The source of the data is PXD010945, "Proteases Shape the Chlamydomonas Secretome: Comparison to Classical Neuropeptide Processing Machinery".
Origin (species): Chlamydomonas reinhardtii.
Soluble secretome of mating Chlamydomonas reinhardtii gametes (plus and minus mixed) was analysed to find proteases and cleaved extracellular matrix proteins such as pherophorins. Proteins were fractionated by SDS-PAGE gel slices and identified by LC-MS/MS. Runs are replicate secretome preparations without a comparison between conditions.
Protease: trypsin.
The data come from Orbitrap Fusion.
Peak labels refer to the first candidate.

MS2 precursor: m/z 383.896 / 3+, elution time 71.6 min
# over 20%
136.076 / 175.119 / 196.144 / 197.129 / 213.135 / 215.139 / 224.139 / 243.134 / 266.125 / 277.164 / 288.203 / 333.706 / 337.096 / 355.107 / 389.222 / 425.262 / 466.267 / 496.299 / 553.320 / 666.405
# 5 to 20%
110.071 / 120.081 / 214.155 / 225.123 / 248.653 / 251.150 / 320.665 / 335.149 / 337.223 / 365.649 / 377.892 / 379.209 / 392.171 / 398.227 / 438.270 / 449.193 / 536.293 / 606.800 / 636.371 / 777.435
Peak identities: 175.119 y1 +R, 288.203 y2 +I, 425.262 y3 +H, 213.135 y3++, 496.299 y4 +A, 248.653 y4++, 553.320 y5 +G, 277.164 y5++, 666.405 y6 +L, 333.706 y6++, 398.227 y7++ +E, 536.293 y5-NH3, 777.435 y7-H2O, 389.222 y7-H2O++, 224.139 b2-H2O, 225.123 b2-NH3, 337.223 b3-H2O, 466.267 b4-H2O, 636.371 b6-H2O, 214.155 a2, 377.892 precursor-H2O+++, 215.139 internal-LE-CO, 243.134 internal-LE, 251.150 internal-HI, 266.125 internal-GAH, 379.209 internal-LGAH, 110.071 immonium H
What it could be:
* QLLELGAHIR	0.99
Modified residues: none
Molecular formula: C51H88N16O14
Monoisotopic mass: 1148.6666 Da
Matched intensity: 73%
Bond coverage: 7 of 9
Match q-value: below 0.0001
Neutral mass: 1148.666 Da